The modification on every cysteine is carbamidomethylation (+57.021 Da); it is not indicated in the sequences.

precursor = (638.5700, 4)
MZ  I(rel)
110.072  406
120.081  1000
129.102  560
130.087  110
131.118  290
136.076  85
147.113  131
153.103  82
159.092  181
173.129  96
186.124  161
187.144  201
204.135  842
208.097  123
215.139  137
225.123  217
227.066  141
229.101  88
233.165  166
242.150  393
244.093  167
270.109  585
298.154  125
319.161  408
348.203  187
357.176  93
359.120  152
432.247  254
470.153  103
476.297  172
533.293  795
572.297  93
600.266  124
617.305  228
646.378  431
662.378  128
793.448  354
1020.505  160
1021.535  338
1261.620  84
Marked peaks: 147.11 -> y1 | 204.14 -> y2 | 319.16 -> y3 | 432.25 -> y4 | 533.29 -> y5 | 646.38 -> y6 | 793.45 -> y7 | 1021.54 -> y9 | 242.15 -> b2 | 357.18 -> b3 | 600.27 -> b5 | 129.10 -> y1-H2O | 130.09 -> y1-NH3 | 186.12 -> y2-H2O | 225.12 -> b2-NH3 | 187.14 -> internal-LT-CO | 215.14 -> internal-LT | 229.10 -> internal-PM | 244.09 -> internal-QD | 270.11 -> internal-PGD | 348.20 -> internal-PLH | 359.12 -> internal-DQD | 476.30 -> internal-KPLH | 617.31 -> internal-PLHPGD | 110.07 -> immonium H | 120.08 -> immonium F | 159.09 -> immonium W
Best match: LQDQDWKPLHPGDPMFLTLDGK
Match confidence: secure
Modifications: none | Elemental formula: C116H175N29O34S | Monoisotopic mass: 2550.2577 Da | Precursor mass error: -2.7 ppm | Intensity explained: 84% | Residues the ladder does not order: L1-Q2, Q4-D5, W6-D13, P14-M15

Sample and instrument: Taxonomy: Homo sapiens. These are HCD spectra.